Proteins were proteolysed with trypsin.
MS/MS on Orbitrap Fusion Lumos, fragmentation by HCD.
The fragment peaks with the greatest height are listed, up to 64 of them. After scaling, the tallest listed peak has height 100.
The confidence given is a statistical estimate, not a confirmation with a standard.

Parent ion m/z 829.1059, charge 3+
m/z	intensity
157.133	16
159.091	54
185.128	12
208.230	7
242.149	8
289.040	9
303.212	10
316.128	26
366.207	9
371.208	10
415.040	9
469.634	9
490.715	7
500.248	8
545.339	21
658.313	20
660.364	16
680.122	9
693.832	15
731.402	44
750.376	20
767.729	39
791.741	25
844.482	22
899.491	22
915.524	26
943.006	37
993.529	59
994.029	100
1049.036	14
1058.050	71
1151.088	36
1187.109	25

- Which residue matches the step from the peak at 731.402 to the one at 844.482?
  Subtraction gives 113.080, which matches the residue mass of leucine or isoleucine (L/I) (113.084).

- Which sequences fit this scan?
  LAWETSAAERAELAAALADIERK
Confidence in the match: 99%
Could also be: none close

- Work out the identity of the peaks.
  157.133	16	a2+
159.091	54	imm W
185.128	12	b2+
208.230	7	?
242.149	8	?
289.040	9	?
303.212	10	y2+
316.128	26	int. WE
366.207	9	y6++
371.208	10	b3+
415.040	9	?
469.634	9	?
490.715	7	?
500.248	8	b4+
545.339	21	y4+
658.313	20	b12++
660.364	16	y5+
680.122	9	?
693.832	15	?
731.402	44	y6+
750.376	20	b14++
767.729	39	y21+++
791.741	25	?
844.482	22	y7+
899.491	22	y17++
915.524	26	y8+
943.006	37	y18++
993.529	59	y19++
994.029	100	y19++ 13C
1049.036	14	y20-H2O++
1058.050	71	y20++
1151.088	36	y21++
1187.109	25	?